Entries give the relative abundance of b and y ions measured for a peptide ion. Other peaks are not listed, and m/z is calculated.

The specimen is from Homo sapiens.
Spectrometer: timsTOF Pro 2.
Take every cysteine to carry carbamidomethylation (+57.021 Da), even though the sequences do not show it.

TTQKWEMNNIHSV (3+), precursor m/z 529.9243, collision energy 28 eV
342.177	37.5 y3
455.261	84.4 y4
569.304	90.6 y5
693.335	81.2 y11^2+
774.378	34.4 b6
814.388	31.2 y7
905.419	100.0 b7

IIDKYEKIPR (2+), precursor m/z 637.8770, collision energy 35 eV
227.175	29.9 b2
272.172	49.6 y2
342.202	26.8 b3
385.256	7.9 y3
513.351	100.0 y4
633.361	10.2 b5
642.393	44.9 y5
762.403	18.9 b6
805.457	47.2 y6
933.552	7.9 y7
1003.582	35.4 b8
1048.579	24.4 y8
1161.663	26.8 y9

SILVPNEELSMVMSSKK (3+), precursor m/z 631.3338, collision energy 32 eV
275.208	100.0 y2
314.207	55.8 b3
449.272	82.0 y4
570.294	19.7 y10^2+
580.312	18.0 y5
740.363	18.0 y13^2+
789.897	96.7 y14^2+
897.453	50.8 y8
995.541	34.4 b9
1010.537	62.3 y9
1139.580	36.1 y10
1213.613	62.3 b11
1268.622	36.1 y11
1382.665	73.8 y12

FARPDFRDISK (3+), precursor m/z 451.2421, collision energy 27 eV
219.113	50.0 b2
294.150	36.2 b5^2+
375.214	78.3 b3
383.216	42.0 y6^2+
472.267	34.1 b4
503.249	100.0 b8^2+
587.294	42.7 b5
602.825	17.4 y10^2+
603.307	42.0 b10^2+
734.362	9.4 b6

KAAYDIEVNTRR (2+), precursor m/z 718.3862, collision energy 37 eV
549.267	20.0 b5
645.379	22.0 y5
662.351	78.0 b6
774.422	100.0 y6
1002.533	40.0 y8
1105.552	72.0 b10
1165.596	22.0 y9
1261.654	26.0 b11